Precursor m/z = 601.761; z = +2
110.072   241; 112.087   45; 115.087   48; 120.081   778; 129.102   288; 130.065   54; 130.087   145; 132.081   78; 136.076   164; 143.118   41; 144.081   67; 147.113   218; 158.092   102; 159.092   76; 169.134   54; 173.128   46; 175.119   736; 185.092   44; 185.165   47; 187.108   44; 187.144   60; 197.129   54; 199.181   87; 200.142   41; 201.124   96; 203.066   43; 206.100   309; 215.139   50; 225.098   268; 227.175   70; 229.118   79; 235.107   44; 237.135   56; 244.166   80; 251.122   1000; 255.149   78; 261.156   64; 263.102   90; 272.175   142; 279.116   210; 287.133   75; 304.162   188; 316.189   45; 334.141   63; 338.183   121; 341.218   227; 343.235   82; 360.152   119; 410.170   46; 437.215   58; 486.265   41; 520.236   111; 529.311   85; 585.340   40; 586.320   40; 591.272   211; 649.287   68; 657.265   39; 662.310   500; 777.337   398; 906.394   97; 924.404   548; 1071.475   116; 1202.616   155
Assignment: MFFDAASEER [99%]
PTMs: none
Formula: C52H75N13O18S
Calculated mass: 1201.5074 Da
Explained intensity: 55%
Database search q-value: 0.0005
Order taken from the database: S7-E8
Assignments: y(1)+ (175.119) | y(2)+ (304.162) | y(4)+ (520.236) | y(5)+ (591.272) | y(6)+ (662.310) | y(7)+ (777.337) | y(8)+ (924.404) | y(9)+ (1071.475) | b(2)+ (279.116) | y(1)-NH3+ (158.092) | y(2)-NH3+ (287.133) | y(8)-H2O+ (906.394) | a(2)+ (251.122) | int FD-CO (235.107) | int FD (263.102) | int FDA (334.141) | int FFD (410.170) | immonium R-NH3 (112.087) | immonium F (120.081)

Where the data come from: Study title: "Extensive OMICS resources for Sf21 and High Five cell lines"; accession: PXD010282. Organisms in this study: Spodoptera frugiperda and Trichoplusia ni. Sample conditions: strain: Sf21; material: cells; extract: tryptic peptides, high pH reversed-phase prefractionated; method: MaxQuant Andromeda peak list, HCD FTMS. The proteins underwent trypsin digestion. The peak lists were processed by MaxQuant, which moves fragments of known charge to their 1+ m/z.